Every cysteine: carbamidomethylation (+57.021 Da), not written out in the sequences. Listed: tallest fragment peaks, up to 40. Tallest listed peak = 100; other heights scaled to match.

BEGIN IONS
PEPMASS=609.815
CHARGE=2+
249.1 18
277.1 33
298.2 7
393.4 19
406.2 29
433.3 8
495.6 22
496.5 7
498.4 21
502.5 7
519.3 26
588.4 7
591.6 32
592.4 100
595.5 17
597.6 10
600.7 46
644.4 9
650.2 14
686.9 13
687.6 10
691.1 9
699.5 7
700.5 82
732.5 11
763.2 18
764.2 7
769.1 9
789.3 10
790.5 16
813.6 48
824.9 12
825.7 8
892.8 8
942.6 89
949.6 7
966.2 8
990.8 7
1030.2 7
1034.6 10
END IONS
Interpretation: FEELSDSLIR(+10) 99%
Formula: C47[13C]6H85N9[15N]4O19
Backbone bonds with an ion: 6 of 9
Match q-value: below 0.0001
Measured neutral mass: 1217.615 Da
What each peak is: a2 249.1 | b2 277.1 | y2 298.2 | y3-H2O 393.4 | b3 406.2 | y4 498.4 | b4 519.3 | b5-H2O 588.4 | prec-H2O 2+ 600.7 | y6 700.5 | y7 813.6 | y8 942.6 | b9 1034.6

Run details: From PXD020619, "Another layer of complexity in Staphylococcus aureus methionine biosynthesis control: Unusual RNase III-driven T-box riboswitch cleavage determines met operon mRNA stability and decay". Source species: Staphylococcus aureus subsp. aureus str. Newman. Sample details: strain: Newman; material: cells; medium: chemically defined medium without methionine; treatment: methionine addition after methionine deprivation; dose: 10 mM methionine. For digestion, trypsin was used. MS2 resolution: low (0.5 m/z tolerance).